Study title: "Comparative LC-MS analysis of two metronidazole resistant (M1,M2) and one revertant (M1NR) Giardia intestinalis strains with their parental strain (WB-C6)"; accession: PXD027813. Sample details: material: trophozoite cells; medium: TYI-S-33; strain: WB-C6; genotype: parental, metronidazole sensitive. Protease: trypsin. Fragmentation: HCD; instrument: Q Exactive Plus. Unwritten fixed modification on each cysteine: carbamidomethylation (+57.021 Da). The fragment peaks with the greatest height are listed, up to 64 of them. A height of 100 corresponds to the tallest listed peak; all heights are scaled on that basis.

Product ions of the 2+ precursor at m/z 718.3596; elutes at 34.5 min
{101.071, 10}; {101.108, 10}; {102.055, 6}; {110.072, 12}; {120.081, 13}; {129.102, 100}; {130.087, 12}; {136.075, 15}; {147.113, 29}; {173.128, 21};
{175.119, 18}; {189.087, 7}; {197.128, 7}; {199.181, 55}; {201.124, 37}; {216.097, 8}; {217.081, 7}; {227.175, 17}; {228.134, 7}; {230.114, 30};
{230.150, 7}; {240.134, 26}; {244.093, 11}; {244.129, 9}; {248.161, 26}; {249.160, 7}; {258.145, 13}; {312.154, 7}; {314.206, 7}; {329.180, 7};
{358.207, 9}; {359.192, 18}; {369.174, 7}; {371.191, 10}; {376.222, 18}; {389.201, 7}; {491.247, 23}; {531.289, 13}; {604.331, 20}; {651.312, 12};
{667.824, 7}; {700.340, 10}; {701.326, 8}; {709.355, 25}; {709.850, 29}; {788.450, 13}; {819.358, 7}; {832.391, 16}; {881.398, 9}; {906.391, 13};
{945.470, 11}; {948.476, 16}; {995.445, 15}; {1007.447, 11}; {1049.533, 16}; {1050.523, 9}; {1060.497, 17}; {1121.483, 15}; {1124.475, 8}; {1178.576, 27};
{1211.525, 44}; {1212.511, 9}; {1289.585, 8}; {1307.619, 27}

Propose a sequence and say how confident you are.
KEETCALLDQTK, 99%

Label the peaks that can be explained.
imm Q = 101.071; a1 = 101.108; imm E = 102.055; y1-H2O = 129.102; y1-NH3 = 130.087; y1 = 147.113; int LL-CO = 199.181; int DQ-CO = 216.097; int LL = 227.175; int QT = 230.114; a2 = 230.150; b2-H2O = 240.134; int DQ = 244.093; y2 = 248.161; b2 = 258.145; y3-H2O = 358.207; a3 = 359.192; b3-H2O = 369.174; y3 = 376.222; y4 = 491.247; y5 = 604.331; p-H2O++ = 709.355; p-NH3++ = 709.850; y7 = 788.450; b7 = 832.391; b8 = 945.470; y8 = 948.476; y9 = 1049.533; b9 = 1060.497; y10 = 1178.576; y11 = 1307.619

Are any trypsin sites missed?
After K1; 1 in total.

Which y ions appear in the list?
y1, y2, y3, y4, y5, y7, y8, y9, y10 and y11.

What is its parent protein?
Uncharacterized protein (GL50803_0014583, A0A644F4F4, Giardia intestinalis), residues 101 to 112.

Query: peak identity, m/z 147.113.
That's y1 at m/z 147.113, in other words the last residue (K), charge 1+.